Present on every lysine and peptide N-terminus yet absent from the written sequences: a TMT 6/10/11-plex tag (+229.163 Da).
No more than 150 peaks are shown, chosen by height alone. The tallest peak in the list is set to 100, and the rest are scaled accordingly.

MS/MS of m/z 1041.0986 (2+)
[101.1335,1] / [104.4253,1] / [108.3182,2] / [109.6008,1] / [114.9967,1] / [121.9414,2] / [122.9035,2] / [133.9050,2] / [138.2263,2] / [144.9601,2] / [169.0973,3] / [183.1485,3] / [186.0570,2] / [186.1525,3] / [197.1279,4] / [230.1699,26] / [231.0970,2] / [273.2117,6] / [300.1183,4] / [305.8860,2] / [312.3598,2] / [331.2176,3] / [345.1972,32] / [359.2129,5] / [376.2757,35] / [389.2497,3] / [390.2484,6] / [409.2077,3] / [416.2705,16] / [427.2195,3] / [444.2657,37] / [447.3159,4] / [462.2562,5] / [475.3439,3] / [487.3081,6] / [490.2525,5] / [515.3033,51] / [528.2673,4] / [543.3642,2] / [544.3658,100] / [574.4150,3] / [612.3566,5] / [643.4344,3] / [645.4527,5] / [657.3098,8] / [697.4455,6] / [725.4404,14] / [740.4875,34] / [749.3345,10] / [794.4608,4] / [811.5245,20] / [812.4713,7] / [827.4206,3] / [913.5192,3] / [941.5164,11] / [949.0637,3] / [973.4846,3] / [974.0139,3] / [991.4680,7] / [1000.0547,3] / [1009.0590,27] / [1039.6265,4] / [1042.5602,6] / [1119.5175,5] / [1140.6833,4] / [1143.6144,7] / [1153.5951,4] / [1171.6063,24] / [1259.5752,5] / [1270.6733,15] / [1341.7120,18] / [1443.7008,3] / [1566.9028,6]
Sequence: DVAPLSETEVAPVPAK - 99%
Calculated mass: 2080.1822 Da; Protein match: Microtubule-associated protein (MAP4, A0A8C0P3H4); Location: 673-688; Measured neutral mass: 2080.183 Da; Order not fixed by the main ion series: T8-E9
Explained peaks: int. AP = 169.0973, int. PV = 197.1279, intact tag = 230.1699, int. ET = 231.0970, b1 = 345.1972, y1 = 376.2757, a2 = 416.2705, int. PLSE = 427.2195, b2 = 444.2657, y2 = 447.3159, a3 = 487.3081, b3 = 515.3033, int. PLSET = 528.2673, y3 = 544.3658, b4 = 612.3566, y4 = 643.4344, int. PLSETE = 657.3098, a5 = 697.4455, b5 = 725.4404, y5 = 740.4875, b6-18 = 794.4608, y6 = 811.5245, b6 = 812.4713, a7 = 913.5192, b7 = 941.5164, y9 = 1140.6833, a9 = 1143.6144, b9-18 = 1153.5951, b9 = 1171.6063, b10 = 1270.6733, b11 = 1341.7120, y13 = 1566.9028

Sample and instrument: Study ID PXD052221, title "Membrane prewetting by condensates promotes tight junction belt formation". This one is from Canis lupus familiaris. Sample conditions: strain: MDCK-II. Protease for the digest: trypsin. These spectra were measured on Orbitrap Fusion Lumos.